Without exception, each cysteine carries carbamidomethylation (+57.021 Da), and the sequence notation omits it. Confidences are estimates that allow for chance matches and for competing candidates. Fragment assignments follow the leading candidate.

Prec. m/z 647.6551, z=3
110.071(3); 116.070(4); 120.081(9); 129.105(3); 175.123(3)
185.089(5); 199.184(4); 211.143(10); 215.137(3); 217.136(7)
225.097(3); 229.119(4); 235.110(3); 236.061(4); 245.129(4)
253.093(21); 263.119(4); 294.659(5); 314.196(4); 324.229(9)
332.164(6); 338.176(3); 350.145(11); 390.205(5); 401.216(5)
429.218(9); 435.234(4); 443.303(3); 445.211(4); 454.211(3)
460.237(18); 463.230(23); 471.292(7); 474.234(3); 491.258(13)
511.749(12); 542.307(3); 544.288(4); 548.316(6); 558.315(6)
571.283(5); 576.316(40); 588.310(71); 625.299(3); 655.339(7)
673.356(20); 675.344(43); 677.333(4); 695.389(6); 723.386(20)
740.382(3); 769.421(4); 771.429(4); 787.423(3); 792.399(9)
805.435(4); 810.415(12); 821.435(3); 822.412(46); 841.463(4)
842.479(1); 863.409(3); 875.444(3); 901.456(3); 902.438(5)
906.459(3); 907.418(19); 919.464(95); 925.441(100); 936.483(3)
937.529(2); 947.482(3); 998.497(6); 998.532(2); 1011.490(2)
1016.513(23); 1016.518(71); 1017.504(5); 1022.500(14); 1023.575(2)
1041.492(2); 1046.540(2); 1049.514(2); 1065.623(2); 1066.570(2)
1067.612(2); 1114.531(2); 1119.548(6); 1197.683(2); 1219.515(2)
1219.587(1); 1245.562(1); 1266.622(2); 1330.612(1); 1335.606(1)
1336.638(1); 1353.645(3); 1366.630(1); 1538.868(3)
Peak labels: 390.205 y3 +TNR | 491.258 y4 +T | 588.310 y5 +P | 294.659 y5(2+) | 675.344 y6 +S | 338.176 y6(2+) | 822.412 y7 +F | 919.464 y8 +P | 460.237 y8(2+) | 1016.518 y9 +P | 253.093 b2 +DH | 350.145 b3 +P | 463.230 b4 +L | 576.316 b5 +L | 723.386 b6 +F | 810.415 b7 +S | 925.441 b8 +D | 1022.500 b9 +P | 511.749 b9(2+) | 1119.548 b10 +P | 1266.622 b11 +F | 1353.645 b12 +S | 677.333 b12(2+) | 474.234 y4-NH3 | 571.283 y5-NH3 | 901.456 y8-H2O | 902.438 y8-NH3 | 998.497 y9-H2O | 792.399 b7-H2O | 225.097 a2 | 435.234 a4 | 548.316 a5 | 695.389 a6 | 211.143 int(PL) | 217.136 int(PF-CO) | 235.110 int(FS) | 245.129 int(PF) | 324.229 int(PLL) | 673.356 int(PLLFSD) | 110.071 imm H | 120.081 imm F
Rank 1: DHPLLFSDPPFSPTTNR
How sure: 0.99
Elemental formula: C88H129N23O27
Calculated mass: 1939.9428 Da
Mass error: +0.3 ppm
Cleavages seen: 13 of 16
Protein's organism: Sus scrofa
Residues whose order the peaks leave open: D1-H2, T15-R17

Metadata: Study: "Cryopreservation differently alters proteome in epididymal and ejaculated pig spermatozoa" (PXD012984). Taxonomy: Sus scrofa domesticus. The study compares the proteome of fresh and frozen-thawed boar spermatozoa taken from the cauda epididymis and from the ejaculate of the same boars, which differ in how well they survive freezing. Four sperm sources (fresh and frozen-thawed, epididymal and ejaculated) were quantified by SWATH with three technical replicates each. Experimental condition: material: spermatozoa. Cleavage enzyme: trypsin. Acquisition was done on TripleTOF 5600.